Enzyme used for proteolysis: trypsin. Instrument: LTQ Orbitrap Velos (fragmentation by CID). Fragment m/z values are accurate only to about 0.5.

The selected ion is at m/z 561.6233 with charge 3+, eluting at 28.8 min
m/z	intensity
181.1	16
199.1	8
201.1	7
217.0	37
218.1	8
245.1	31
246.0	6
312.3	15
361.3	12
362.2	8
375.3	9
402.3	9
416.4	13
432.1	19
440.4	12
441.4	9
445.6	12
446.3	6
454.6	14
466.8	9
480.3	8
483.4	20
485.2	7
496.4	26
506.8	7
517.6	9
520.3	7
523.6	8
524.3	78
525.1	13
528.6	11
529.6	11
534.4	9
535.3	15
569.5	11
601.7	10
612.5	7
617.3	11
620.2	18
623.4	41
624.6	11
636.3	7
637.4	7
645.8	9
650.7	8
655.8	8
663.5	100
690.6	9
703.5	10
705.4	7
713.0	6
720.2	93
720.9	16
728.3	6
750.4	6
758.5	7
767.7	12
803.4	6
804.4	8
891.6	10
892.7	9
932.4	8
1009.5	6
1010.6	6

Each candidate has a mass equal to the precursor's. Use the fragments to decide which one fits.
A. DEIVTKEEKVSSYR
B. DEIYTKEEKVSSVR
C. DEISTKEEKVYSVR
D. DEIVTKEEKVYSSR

C.

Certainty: 99%
Marked peaks: y3++ = 181.1, a2 = 217.0, b2 = 245.1, y5++ = 312.3, y3 = 361.3, b7++ = 402.3, b8++ = 466.8, y8-H2O++ = 496.4, y4 = 524.3, y4 isotope = 525.1, y9++ = 569.5, y10++ = 620.2, y5 = 623.4, y11++ = 663.5, b12++ = 705.4, y12++ = 720.2, b7 = 803.4, b8 = 932.4, y8 = 1009.5